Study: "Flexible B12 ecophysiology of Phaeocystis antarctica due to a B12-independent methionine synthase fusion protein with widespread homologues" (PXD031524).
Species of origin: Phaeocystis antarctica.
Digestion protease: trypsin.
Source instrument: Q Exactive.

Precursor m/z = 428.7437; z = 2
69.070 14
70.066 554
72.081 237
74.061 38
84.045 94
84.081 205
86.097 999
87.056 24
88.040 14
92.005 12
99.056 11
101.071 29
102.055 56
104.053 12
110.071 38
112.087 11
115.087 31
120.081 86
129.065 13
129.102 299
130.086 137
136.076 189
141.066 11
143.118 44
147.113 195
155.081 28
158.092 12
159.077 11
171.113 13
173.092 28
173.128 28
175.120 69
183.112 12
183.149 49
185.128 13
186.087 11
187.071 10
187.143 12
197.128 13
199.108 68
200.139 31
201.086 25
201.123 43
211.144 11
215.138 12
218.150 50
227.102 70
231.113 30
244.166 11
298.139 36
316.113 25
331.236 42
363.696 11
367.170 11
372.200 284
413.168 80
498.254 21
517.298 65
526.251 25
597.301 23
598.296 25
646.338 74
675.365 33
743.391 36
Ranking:
  LPEADLAK (99%)
Modifications: none
Molecular formula: C38H65N9O13
Share of listed intensity explained: 76%
Cleavages seen: 6 of 7
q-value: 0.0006
Order not fixed by the main ion series: A4-D5
Assignments:
147.113	y1
218.150	y2
331.236	y3
517.298	y5
646.338	y6
743.391	y7
372.200	y7 2+
211.144	b2
526.251	b5
129.102	y1-H2O
130.086	y1-NH3
200.139	y2-H2O
201.123	y2-NH3
183.149	a2
498.254	a5
159.077	AD-CO internal
173.092	EA-CO internal
185.128	LA internal
187.071	AD internal
199.108	PE-CO internal
201.086	EA internal
227.102	PE internal
298.139	PEA internal
316.113	EAD internal
413.168	PEAD internal
70.066	imm(P)
84.045	imm(E-H2O)
84.081	imm(K-NH3)
86.097	imm(L/I)
88.040	imm(D)
102.055	imm(E)